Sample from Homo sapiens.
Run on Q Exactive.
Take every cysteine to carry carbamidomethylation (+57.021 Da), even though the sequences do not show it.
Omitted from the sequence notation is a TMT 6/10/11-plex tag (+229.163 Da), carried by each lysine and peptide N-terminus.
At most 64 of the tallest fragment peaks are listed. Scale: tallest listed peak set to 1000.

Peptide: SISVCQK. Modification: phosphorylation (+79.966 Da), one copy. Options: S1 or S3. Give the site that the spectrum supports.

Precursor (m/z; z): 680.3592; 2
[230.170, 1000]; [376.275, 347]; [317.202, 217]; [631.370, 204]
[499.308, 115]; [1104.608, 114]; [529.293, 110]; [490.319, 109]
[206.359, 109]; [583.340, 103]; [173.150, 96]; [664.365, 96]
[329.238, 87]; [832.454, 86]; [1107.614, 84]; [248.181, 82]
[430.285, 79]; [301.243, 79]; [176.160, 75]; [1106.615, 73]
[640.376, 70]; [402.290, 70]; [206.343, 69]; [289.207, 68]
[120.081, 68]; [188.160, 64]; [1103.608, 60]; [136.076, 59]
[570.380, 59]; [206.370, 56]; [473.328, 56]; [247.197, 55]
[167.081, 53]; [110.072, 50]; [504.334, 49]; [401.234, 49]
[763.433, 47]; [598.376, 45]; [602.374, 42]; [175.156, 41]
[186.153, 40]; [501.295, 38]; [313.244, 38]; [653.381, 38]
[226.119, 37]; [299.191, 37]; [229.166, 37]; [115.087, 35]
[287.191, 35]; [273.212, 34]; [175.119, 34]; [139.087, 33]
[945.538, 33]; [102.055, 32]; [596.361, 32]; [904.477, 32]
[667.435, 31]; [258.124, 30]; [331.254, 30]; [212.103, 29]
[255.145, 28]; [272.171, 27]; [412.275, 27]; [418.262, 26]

The site turns out to be S3: SIS(ph)VCQK. The site that agrees with b1 at 317.202 and b2 at 430.285 is S3 and not S1.

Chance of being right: 99%
Peak identities:
* 376.275 = y1
* 504.334 = y2
* 664.365 = y3
* 763.433 = y4
* 317.202 = b1
* 430.285 = b2
* 832.454 = y5-H3PO4
* 945.538 = y6-H3PO4
* 412.275 = b2-H2O
* 499.308 = b3-H3PO4
* 598.376 = b4-H3PO4
* 289.207 = a1
* 402.290 = a2
* 631.370 = p-H3PO4(2+)
* 230.170 = whole tag